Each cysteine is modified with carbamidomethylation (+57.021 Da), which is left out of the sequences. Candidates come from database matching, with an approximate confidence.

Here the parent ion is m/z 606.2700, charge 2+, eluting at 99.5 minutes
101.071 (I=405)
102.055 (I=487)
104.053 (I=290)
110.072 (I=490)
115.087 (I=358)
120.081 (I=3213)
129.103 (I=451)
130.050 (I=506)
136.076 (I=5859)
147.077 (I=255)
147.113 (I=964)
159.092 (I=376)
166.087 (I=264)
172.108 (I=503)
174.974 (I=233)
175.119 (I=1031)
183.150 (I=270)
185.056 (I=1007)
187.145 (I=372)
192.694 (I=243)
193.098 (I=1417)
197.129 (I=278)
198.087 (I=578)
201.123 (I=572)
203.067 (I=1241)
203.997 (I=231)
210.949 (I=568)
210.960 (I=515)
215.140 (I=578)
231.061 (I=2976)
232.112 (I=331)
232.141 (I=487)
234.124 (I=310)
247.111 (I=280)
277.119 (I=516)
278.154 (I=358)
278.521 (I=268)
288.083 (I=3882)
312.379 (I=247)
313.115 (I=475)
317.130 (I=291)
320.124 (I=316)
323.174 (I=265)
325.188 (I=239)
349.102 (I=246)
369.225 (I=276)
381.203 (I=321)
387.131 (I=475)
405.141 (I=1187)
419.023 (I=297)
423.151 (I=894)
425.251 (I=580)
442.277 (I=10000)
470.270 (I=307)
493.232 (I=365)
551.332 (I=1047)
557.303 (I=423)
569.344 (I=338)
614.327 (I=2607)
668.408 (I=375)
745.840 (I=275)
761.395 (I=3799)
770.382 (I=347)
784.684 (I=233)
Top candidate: DDGYFGDPLGR (confidence 99%)
Elemental formula: C53H74N14O19
Theoretical neutral mass: 1210.5255 Da
Error: -0.0 ppm
Explained intensity: 62%
Protein: Laminin subunit gamma-1 (LAMC1, P11047)
Residues: 808-818
Protein's organism: Homo sapiens
Measured neutral mass: 1210.525 Da
Stretches of unproven order: P8-L9
Peaks accounted for:
ion	m/z
y4	442.277
immonium Y	136.076
b3	288.083
y7	761.395
immonium F	120.081
b2	231.061
y6	614.327
a2	203.067
y1	175.119
y4-NH3	425.251
y2	232.141
y5	557.303
y7 2+	381.203
int FGD	320.124

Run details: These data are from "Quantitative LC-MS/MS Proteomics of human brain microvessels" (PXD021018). The specimen is from Homo sapiens. The sample: material: brain microvessels; extract: tryptic peptides (FASP). For digestion, trypsin was used. Run on Q Exactive HF, fragmented with HCD.